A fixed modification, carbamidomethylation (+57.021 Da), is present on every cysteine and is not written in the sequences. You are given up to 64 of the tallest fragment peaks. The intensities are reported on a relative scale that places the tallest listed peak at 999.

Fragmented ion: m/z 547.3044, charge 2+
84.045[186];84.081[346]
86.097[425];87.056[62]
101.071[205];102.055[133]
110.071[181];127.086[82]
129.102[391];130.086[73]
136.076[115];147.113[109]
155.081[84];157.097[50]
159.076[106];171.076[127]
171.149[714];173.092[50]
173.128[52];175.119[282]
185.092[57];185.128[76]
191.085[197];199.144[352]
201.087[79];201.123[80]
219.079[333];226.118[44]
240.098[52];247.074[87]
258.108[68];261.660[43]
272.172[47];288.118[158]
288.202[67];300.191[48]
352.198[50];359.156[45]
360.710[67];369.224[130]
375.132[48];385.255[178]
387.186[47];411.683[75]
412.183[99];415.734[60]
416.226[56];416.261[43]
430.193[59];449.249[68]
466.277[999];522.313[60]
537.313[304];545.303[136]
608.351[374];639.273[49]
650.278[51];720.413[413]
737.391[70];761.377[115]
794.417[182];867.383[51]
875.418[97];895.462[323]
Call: VVTGEAAPPPR
Chance of being right: 0.99
PTMs: none | Formula: C48H80N14O15 | Theoretical neutral mass: 1092.5928 Da | Precursor mass error: +1.4 ppm | Cleavages seen: 9 of 10 | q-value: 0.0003 | Protein match: Mannosyl-oligosaccharide glucosidase (MOGS, A0A671X0W4) | Residues: 8-18 | Precursor neutral mass: 1092.594 Da | Residues whose order the peaks leave open: none
What each peak is:
84.045 imm. E-H2O
102.055 imm. E
159.076 TG internal
171.149 a2
173.092 EA-CO internal
173.128 VT-CO internal
175.119 y1
199.144 b2
201.087 EA internal
201.123 VT internal
240.098 GEA-H2O internal
258.108 GEA internal
272.172 y2
288.118 TGE internal
300.191 b3
352.198 y3-NH3
359.156 TGEA internal
369.224 y3
387.186 VTGE internal
449.249 y4-NH3
466.277 y4
537.313 y5
608.351 y6
737.391 y7
794.417 y8
895.462 y9

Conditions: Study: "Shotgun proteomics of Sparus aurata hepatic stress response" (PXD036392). The sample was sourced from Sparus aurata. Protease for the digest: trypsin. Acquisition instrument: Q Exactive.